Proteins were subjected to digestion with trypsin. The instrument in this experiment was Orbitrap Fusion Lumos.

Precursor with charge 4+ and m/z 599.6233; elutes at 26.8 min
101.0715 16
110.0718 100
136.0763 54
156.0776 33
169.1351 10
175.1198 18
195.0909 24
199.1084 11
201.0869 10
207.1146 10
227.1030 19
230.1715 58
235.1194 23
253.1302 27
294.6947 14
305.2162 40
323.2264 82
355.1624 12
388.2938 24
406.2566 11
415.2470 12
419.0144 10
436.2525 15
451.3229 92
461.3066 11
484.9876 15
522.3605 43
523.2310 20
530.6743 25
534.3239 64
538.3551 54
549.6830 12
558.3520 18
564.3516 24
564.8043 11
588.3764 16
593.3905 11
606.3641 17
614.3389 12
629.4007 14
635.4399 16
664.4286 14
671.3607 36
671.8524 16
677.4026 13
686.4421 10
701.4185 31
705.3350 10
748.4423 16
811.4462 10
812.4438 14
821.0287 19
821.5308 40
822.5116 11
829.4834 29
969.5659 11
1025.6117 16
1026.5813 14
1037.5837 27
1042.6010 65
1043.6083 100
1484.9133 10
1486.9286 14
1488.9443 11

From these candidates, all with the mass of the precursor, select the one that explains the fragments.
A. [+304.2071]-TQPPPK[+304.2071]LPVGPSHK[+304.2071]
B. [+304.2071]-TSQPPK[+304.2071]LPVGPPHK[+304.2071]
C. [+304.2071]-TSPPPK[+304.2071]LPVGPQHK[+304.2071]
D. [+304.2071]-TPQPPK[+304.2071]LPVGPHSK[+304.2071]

[+304.2071]-TQPPPK[+304.2071]LPVGPSHK[+304.2071], choice A.

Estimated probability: 0.99
Assignments: 451.3229 is y1, 588.3764 is y2, 294.6947 is y2^2, 829.4834 is y5, 415.2470 is y5^2, 1025.6117 is y7, 406.2566 is b1, 534.3239 is b2, 629.4007 is b6^2, 614.3389 is b3-17, 101.0715 is Imm-Q, 110.0718 is Imm-H, 305.2162 is intact tag